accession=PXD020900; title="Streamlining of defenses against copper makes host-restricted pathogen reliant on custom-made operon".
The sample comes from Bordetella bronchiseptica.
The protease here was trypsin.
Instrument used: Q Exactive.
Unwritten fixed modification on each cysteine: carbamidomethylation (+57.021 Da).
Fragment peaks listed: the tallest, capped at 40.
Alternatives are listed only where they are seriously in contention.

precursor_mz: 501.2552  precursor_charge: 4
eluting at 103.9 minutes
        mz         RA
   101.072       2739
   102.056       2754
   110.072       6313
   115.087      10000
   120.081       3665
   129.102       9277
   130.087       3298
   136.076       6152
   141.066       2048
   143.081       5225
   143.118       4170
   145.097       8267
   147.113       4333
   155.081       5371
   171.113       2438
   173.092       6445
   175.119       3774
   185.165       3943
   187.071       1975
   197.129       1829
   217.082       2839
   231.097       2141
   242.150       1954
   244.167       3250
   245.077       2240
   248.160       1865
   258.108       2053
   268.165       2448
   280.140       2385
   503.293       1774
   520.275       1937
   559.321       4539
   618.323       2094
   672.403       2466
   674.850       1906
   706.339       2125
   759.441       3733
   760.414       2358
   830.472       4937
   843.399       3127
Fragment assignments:
147.113,y1+
248.160,y2+
520.275,y5+
706.339,y7+
843.399,y8+
674.850,y13++
143.081,b2+
258.108,b3+
129.102,y1-H2O+
130.087,y1-NH3+
115.087,a2+
268.165,int(PGI)
280.140,int(AAH)
101.072,imm Q
102.056,imm E
110.072,imm H
Match: AADEPGILAAHLHADGSQTK
Probability correct: 0.90
Modifications: none
Species: Bordetella bronchiseptica
Probable co-eluting peptide: TAASIAEALR, charge 2, m/z 501.78; its peaks: b2+ 173.092, y1+ 175.119, y5+ 559.321, y6+ 672.403, y7+ 759.441, y8+ 830.472